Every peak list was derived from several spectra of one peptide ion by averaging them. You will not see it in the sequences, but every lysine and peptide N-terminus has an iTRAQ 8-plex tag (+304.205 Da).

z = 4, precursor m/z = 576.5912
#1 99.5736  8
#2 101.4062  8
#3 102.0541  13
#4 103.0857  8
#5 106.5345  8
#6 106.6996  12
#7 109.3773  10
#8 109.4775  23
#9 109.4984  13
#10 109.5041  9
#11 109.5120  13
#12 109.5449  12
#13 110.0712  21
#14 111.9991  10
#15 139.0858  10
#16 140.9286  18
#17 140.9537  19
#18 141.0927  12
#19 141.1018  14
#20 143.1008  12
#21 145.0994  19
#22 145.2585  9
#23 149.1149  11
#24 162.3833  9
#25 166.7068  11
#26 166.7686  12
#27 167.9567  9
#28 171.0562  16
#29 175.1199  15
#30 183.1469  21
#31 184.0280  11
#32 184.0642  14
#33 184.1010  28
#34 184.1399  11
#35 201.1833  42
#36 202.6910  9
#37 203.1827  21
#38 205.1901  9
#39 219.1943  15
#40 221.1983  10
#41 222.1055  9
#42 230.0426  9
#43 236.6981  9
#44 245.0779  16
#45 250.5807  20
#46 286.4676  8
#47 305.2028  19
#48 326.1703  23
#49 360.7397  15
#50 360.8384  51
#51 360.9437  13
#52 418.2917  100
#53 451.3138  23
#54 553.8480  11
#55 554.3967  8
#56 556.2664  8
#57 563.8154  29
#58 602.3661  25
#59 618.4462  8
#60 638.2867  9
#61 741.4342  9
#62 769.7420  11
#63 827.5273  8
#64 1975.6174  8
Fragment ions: 418.2917 b1+; 602.3661 y8++; 175.1199 y1+; 102.0541 immonium E; 553.8480 y7++
Hits:
  IPLDEVEPASEIVKR (prob. 90%)
Mods: only the fixed ones | Calculated monoisotopic mass: 2302.3358 Da | Intensity explained: 16% | Backbone bonds with an ion: 4 of 14 | Order taken from the database: P2-E7, A9-K14

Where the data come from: The sample originates from Arabidopsis thaliana. The data were collected using HCD fragmentation.